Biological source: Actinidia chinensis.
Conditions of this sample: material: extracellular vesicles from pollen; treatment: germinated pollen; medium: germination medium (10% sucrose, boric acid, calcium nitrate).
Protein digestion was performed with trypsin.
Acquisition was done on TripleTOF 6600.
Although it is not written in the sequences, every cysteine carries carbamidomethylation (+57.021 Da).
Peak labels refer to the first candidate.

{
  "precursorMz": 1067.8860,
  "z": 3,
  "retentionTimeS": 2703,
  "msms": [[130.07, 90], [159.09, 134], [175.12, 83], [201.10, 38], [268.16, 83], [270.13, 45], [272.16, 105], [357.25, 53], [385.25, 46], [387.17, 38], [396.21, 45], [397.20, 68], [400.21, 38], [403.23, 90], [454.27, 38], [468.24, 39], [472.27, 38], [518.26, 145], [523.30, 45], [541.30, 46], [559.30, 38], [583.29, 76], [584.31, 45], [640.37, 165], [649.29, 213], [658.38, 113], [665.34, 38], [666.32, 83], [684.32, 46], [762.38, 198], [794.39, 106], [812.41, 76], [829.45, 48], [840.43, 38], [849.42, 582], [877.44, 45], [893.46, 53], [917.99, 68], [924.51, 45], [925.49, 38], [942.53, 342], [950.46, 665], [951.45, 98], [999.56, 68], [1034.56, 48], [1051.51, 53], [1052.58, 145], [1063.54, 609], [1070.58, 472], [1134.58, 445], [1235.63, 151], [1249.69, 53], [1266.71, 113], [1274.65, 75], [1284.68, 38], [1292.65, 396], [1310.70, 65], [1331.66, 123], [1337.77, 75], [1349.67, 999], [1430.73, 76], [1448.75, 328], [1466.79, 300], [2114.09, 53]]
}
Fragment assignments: 175.12 (y(1) +R); 403.23 (y(3) +VE); 518.26 (y(4) +D); 649.29 (y(5) +M); 762.38 (y(6) +L); 849.42 (y(7) +S); 950.46 (y(8) +T); 1063.54 (y(9) +L); 1134.58 (y(10) +A); 1235.63 (y(11) +T); 1292.65 (y(12) +G); 1349.67 (y(13) +G); 1448.75 (y(14) +V); 272.16 (b(3) +TGL); 385.25 (b(4) +I); 472.27 (b(5) +S); 559.30 (b(6) +S); 658.38 (b(7) +V); 829.45 (b(9) +GN); 942.53 (b(10) +L); 999.56 (b(11) +G); 1070.58 (b(12) +A); 1266.71 (b(14) +PV); 1337.77 (b(15) +A); 1466.79 (b(16) +E); 1274.65 (y(12)-H2O); 1331.66 (y(13)-H2O); 666.32 (y(13)-H2O^2+); 1430.73 (y(14)-H2O); 2114.09 (y(20)-H2O); 454.27 (b(5)-H2O); 541.30 (b(6)-H2O); 640.37 (b(7)-H2O); 812.41 (b(9)-NH3); 924.51 (b(10)-H2O); 925.49 (b(10)-NH3); 1052.58 (b(12)-H2O); 1249.69 (b(14)-NH3); 357.25 (a(4)); 268.16 (APV internal); 583.29 (PVAEW internal); 159.09 (imm(W))
Peptide call: TGLISSVGNLGAPVAEWTVGGTALTSLMDVER
Confidence: 99%
Modified residues: none | Elemental formula: C139H229N37O47S | Matched intensity: 87% | Bonds covered: 25 of 31 | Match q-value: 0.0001 | Protein: Pyrophosphate--fructose 6-phosphate 1-phosphotransferase subunit beta (PFP-BETA, A0A2R6QCT0) | Measured neutral mass: 3200.636 Da